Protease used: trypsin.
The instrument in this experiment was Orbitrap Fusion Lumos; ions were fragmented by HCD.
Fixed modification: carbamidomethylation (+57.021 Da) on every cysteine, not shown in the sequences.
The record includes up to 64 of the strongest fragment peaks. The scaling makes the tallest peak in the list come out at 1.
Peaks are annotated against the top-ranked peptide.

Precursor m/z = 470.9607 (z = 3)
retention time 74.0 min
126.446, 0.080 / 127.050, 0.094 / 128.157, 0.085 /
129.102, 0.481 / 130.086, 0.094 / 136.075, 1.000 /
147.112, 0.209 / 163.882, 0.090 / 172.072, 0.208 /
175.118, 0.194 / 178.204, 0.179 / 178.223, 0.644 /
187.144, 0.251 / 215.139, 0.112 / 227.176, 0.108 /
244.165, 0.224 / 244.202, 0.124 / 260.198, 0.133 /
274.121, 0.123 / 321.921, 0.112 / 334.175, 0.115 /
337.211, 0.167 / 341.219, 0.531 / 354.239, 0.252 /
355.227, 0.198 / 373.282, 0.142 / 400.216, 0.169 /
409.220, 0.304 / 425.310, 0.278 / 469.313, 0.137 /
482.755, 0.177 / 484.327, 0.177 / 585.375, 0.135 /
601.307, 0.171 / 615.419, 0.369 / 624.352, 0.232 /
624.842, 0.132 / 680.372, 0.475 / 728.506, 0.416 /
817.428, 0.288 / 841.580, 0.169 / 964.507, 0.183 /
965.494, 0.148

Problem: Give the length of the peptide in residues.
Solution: A total of 12 residues.

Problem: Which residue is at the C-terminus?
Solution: The residue is lysine (K).

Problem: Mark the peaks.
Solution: 147.11 [y1], 260.20 [y2], 373.28 [y3], 187.14 [y3 2+], 615.42 [y4], 728.51 [y5], 841.58 [y6], 172.07 [b2], 129.10 [y1-H2O], 130.09 [y1-NH3], 469.31 [internal IIK[+114.0429]]

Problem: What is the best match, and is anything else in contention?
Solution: GNTISPIIK[+114.0429]LLK
Probability: 99%

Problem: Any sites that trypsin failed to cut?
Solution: No site was missed.

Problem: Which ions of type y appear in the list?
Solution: y1, y2, y3, y4, y5 and y6.

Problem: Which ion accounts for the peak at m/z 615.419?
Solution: The peak at m/z 615.419 is assigned to y4, which represents the last 4 residues (KLLK), charge 1+.

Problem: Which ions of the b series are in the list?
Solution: b2.